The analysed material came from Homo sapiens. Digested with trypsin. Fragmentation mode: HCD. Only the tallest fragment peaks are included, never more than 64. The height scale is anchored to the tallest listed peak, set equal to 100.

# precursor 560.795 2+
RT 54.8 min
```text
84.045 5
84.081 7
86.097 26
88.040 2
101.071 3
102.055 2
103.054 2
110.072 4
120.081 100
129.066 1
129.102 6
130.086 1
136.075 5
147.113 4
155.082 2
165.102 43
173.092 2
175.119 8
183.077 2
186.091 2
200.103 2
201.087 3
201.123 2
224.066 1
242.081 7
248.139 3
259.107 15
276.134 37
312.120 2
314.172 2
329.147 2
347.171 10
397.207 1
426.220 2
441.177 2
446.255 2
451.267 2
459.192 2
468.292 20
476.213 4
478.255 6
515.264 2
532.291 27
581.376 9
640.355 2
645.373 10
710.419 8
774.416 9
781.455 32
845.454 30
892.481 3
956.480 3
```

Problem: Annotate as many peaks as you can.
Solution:
175.12,y1
532.29,y4
645.37,y5
774.42,y6
845.45,y7
276.13,b2
347.17,b3
476.21,b4
468.29,y4-CH4SO
515.26,y4-NH3
581.38,y5-CH4SO
710.42,y6-CH4SO
781.46,y7-CH4SO
956.48,y8-NH3
478.26,y8-H2O^2
259.11,b2-NH3
248.14,a2
173.09,AE-CO internal
183.08,AE-H2O internal
200.10,QA internal
201.09,AE internal
314.17,AEI internal
329.15,QAE internal
84.05,E-H2O immonium
86.10,L/I immonium
101.07,Q immonium
102.06,E immonium
120.08,F immonium

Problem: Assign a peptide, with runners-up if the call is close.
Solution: FQAEIPLM[+15.9949]R
Est. probability: 0.99
Alternatives: none found